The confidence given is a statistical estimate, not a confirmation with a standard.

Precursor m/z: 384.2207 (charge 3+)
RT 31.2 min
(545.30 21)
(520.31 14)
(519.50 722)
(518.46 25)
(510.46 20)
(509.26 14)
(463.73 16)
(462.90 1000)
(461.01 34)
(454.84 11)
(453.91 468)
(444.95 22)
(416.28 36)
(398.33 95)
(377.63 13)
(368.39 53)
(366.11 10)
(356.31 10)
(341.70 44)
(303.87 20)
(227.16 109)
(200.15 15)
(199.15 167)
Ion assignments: 416.28 y4 | 545.30 y5 | 341.70 y6++ | 462.90 y8++ | 519.50 y9++ | 227.16 b2 | 303.87 b5++ | 368.39 b6++ | 453.91 y8-H2O++ | 510.46 y9-H2O++ | 199.15 a2 | 398.33 y7++ or y4-H2O
Interpretation: LLELHEPTAK (very high, 99%)
Formula: C52H87N13O16
Calculated monoisotopic mass: 1149.6394 Da
Precursor mass error: +0.8 ppm
Explained intensity: 94%
Backbone bonds with an ion: 5 of 9
Stretches of unproven order: E3-L4, P7-K10

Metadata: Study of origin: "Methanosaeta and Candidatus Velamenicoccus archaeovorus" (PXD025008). Recorded for this sample: run type: fraction series; organism: Methanosaeta and Candidatus Velamenicoccus archaeovorus (enrichment culture); material: cells; medium: methanogenic medium with limonene as carbon source; extract: 10 000 S pellet (10kS cells); fraction: gel slice 10. Digestion enzyme: trypsin. The spectra come from LTQ Orbitrap Velos, and fragmentation was by CID. Expect fragment mass errors of up to 0.5 m/z.